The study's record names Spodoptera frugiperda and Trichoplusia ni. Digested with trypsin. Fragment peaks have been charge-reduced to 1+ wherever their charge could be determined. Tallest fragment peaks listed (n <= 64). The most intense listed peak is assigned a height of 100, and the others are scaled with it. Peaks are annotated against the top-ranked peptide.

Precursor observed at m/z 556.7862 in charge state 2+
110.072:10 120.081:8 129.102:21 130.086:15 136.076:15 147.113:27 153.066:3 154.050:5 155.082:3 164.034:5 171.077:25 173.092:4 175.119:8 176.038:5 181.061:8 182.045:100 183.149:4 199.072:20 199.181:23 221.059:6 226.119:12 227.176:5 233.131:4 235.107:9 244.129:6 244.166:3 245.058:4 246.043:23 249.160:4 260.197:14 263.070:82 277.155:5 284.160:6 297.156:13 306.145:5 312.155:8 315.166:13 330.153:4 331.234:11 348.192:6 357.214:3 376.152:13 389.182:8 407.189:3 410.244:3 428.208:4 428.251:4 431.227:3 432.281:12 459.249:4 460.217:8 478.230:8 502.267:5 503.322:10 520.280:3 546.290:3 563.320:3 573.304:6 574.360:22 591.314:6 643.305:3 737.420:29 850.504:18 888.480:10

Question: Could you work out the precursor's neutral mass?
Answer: Using (m/z − 1.00728) × 2, the mass is 1111.558 Da.

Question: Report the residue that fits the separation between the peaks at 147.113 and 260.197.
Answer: Gap 113.084: leucine or isoleucine (L/I), residue mass 113.084.

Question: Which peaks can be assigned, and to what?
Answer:
y(1)	147.113
y(2)	260.197
y(3)	331.234
y(4)	432.281
y(5)	503.322
y(6)	574.360
y(7)	737.420
y(8)	850.504
b(2)	263.070
b(3)	376.152
y(1)-H2O	129.102
y(1)-NH3	130.086
b(2)-CH4SO	199.072
b(2)-H2O	245.058
b(3)-CH4SO	312.155
internal AAT-H2O	226.119
internal AAT	244.129
internal YAA	306.145
internal AATA	315.166
internal LYA	348.192
internal ATAI	357.214
Imm-Y	136.076

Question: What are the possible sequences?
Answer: DM(ox)LYAATAIK
Confidence: very strong

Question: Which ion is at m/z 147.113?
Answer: The ion y(1) accounts for m/z 147.113: the last residue (K), charge 1+.

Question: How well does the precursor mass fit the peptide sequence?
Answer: m/z (calc) = 556.7864; error = -0.4 ppm.

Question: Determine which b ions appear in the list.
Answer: b2 and b3.

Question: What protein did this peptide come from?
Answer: SFRICE_013970 (SFRICE_013970, A0A2H1V4K5, Spodoptera frugiperda), residues 68 to 77 (shared; other genes: 7).